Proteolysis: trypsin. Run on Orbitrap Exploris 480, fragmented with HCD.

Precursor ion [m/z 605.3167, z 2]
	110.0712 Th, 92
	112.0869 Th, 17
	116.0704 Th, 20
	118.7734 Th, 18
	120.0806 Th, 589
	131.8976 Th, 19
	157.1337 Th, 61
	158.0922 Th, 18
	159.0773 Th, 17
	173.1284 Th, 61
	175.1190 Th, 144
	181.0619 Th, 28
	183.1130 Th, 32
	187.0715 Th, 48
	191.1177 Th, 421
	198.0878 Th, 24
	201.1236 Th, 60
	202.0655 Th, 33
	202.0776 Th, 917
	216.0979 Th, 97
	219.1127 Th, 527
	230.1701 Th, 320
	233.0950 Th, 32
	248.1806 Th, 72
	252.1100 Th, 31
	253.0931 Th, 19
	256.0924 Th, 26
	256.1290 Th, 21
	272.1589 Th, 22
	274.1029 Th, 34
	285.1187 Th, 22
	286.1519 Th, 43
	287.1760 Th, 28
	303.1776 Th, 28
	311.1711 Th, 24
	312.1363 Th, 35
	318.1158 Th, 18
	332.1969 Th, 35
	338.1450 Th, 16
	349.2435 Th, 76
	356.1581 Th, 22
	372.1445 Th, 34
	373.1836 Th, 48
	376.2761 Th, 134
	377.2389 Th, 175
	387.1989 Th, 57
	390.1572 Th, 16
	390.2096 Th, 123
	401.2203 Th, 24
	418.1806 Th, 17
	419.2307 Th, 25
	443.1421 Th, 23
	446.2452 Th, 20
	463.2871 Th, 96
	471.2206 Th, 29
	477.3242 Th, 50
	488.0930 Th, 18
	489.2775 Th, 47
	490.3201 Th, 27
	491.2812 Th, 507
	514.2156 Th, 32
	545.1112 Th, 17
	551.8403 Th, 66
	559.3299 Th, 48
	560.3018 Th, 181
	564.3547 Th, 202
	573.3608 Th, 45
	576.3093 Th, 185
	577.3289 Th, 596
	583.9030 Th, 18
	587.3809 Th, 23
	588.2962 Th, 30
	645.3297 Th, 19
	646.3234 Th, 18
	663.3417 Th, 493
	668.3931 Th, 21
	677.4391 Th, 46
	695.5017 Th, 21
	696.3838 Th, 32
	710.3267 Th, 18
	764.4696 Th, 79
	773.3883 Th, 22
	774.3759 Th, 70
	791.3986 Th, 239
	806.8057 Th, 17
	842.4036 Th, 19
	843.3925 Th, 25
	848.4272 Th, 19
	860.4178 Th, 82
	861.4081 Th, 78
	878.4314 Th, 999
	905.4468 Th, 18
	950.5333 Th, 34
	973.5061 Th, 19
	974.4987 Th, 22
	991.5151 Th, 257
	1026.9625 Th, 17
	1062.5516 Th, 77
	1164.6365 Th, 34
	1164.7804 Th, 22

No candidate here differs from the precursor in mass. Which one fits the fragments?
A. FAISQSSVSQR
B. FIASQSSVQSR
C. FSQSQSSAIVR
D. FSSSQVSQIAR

A (FAISQSSVSQR). Counting the matched b and y ions gives 13 for A, 10 for B, 2 for C and 2 for D.

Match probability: 0.99
Annotation: 112.09 immonium R-NH3 | 120.08 immonium F | 158.09 y1-NH3 | 173.13 int IS-CO | 175.12 y1 | 183.11 int IS-H2O | 191.12 a2 | 198.09 int SQ-H2O | 201.12 int IS | 216.10 int SQ | 219.11 b2 | 272.16 int AIS | 286.15 y2-NH3 | 303.18 y2 | 332.20 b3 | 373.18 y3-NH3 | 387.20 y7-H2O^2+ | 390.21 y3 | 401.22 b4-H2O | 419.23 b4 | 489.28 y4 | 576.31 y5 | 645.33 y6-H2O | 663.34 y6 | 773.39 y7-H2O | 774.38 y7-NH3 | 791.40 y7 | 860.42 y8-H2O | 861.41 y8-NH3 | 878.43 y8 | 973.51 y9-H2O | 974.50 y9-NH3 | 991.52 y9 | 1062.55 y10